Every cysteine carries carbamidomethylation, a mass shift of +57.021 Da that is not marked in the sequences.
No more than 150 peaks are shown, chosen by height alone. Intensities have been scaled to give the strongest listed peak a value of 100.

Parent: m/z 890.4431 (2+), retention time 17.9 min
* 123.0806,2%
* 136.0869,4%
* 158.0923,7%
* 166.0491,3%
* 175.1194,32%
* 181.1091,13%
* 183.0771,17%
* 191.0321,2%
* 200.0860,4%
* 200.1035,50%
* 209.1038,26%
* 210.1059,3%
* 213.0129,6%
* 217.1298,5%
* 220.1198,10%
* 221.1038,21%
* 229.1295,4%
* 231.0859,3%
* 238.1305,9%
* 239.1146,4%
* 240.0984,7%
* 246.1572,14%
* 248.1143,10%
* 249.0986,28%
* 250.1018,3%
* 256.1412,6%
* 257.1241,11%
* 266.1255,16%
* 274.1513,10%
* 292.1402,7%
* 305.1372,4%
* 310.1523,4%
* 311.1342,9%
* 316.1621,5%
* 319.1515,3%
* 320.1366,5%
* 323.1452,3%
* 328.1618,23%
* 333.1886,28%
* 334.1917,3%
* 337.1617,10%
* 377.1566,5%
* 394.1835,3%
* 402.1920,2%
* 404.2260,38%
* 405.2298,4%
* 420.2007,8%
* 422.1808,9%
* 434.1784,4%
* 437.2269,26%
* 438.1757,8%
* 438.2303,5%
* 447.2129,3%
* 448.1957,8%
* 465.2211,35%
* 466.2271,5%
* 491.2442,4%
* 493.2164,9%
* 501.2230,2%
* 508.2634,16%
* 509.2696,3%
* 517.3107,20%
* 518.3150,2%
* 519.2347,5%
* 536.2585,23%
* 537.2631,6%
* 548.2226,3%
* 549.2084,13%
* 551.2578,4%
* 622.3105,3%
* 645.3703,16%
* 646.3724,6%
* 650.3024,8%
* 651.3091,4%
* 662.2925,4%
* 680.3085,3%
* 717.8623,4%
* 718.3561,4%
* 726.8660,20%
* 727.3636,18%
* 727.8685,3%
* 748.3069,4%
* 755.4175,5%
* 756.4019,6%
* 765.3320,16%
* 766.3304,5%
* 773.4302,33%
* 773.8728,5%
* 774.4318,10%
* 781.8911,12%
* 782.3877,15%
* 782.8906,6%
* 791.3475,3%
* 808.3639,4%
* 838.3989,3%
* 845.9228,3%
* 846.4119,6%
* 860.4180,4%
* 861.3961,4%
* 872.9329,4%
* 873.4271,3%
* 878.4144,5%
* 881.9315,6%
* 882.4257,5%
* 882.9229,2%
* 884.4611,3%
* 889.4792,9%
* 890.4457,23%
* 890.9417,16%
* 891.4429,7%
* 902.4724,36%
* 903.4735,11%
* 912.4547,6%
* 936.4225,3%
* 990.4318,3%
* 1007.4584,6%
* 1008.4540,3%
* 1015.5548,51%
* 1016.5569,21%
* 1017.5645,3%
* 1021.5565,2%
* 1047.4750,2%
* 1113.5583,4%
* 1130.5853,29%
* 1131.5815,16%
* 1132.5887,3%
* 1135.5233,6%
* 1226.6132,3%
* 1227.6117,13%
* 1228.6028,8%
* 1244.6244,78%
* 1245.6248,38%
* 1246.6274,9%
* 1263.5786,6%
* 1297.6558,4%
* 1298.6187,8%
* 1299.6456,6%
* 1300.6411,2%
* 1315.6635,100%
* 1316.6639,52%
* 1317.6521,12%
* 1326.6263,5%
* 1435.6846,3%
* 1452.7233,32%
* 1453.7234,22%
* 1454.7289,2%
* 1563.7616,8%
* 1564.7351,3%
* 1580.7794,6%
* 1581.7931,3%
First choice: AQQHANDLEQQLASAR
Chance of being right: 99%
Theoretical neutral mass: 1778.8660 Da; Mass error: +3.2 ppm; Share of listed intensity explained: 80%; Bond coverage: 14 of 15; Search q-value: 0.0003; Protein match: Putative Outer membrane protein, OmpA/MotB family (NITMOv2_0198, A0A0K2G6R5); Position in protein: 123-138; Taxon: Nitrospira moscoviensis; Precursor neutral mass: 1778.872 Da; Stretches of unproven order: A1-Q2
Peak annotations:
* 158.0923 = y1-NH3
* 175.1194 = y1
* 181.1091 = int. HA-CO
* 183.0771 = b2-NH3
* 200.1035 = b2
* 209.1038 = int. HA
* 210.1059 = int. HA+i
* 229.1295 = y2-NH3
* 238.1305 = int. QH-CO
* 246.1572 = y2
* 257.1241 = int. QQ
* 266.1255 = int. QH
* 310.1523 = b3-H2O
* 311.1342 = b3-NH3
* 316.1621 = y3-NH3
* 323.1452 = int. HAN
* 328.1618 = b3
* 333.1886 = y3
* 334.1917 = y3+i
* 337.1617 = int. QHA
* 394.1835 = int. QQH
* 404.2260 = y4
* 405.2298 = y4+i
* 437.2269 = a4
* 438.1757 = int. HAND
* 438.2303 = a4+i
* 447.2129 = b4-H2O
* 448.1957 = b4-NH3
* 465.2211 = b4
* 466.2271 = b4+i
* 508.2634 = a5
* 509.2696 = a5+i
* 517.3107 = y5
* 518.3150 = y5+i
* 519.2347 = b5-NH3
* 536.2585 = b5
* 537.2631 = b5+i
* 622.3105 = a6
* 645.3703 = y6
* 646.3724 = y6+i
* 650.3024 = b6
* 651.3091 = b6+i
* 717.8623 = y13-H2O^2
* 718.3561 = y13-NH3^2
* 726.8660 = y13^2
* 727.3636 = y13^2+i
* 727.8685 = y13^2+2i
* 748.3069 = b7-NH3
* 755.4175 = y7-H2O
* 756.4019 = y7-NH3
* 765.3320 = b7
* 766.3304 = b7+i
* 773.4302 = y7
* 774.4318 = y7+i
* 781.8911 = y14-H2O^2
* 782.3877 = y14-NH3^2
* 782.8906 = y14-NH3^2+i
* 845.9228 = y15-H2O^2
* 846.4119 = y15-NH3^2
* 878.4144 = b8
* 881.9315 = precursor-NH3^2
* 882.4257 = precursor-NH3^2+i
* 882.9229 = precursor-NH3^2+2i
* 884.4611 = y8-H2O
* 890.4457 = precursor^2
* 890.9417 = precursor^2+i
* 891.4429 = precursor^2+2i
* 902.4724 = y8
* 903.4735 = y8+i
* 990.4318 = b9-NH3
* 1007.4584 = b9
* 1008.4540 = b9+i
* 1015.5548 = y9
* 1016.5569 = y9+i
* 1017.5645 = y9+2i
* 1113.5583 = y10-NH3
* 1130.5853 = y10
* 1131.5815 = y10+i
* 1132.5887 = y10+2i
* 1135.5233 = b10
* 1226.6132 = y11-H2O
* 1244.6244 = y11
* 1245.6248 = y11+i
* 1246.6274 = y11+2i
* 1263.5786 = b11
* 1297.6558 = y12-H2O
* 1315.6635 = y12
* 1316.6639 = y12+i
* 1435.6846 = y13-NH3
* 1452.7233 = y13
* 1453.7234 = y13+i
* 1454.7289 = y13+2i
* 1563.7616 = y14-NH3
* 1580.7794 = y14
* 1581.7931 = y14+i

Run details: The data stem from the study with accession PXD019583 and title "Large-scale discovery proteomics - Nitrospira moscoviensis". Organism(s): Nitrospira moscoviensis. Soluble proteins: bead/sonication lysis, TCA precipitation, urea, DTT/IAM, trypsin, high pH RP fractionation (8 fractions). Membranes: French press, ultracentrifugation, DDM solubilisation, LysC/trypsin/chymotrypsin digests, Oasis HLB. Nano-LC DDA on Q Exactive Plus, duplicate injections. Recorded for this sample: strain: M-1; genome: NZ_CP011801.1; material: cells; medium: NOB mineral salts medium with nitrite; setting: membrane bioreactor, steady state; extract: membrane protein fraction (DDM solubilised). The peptides come from proteins digested with trypsin.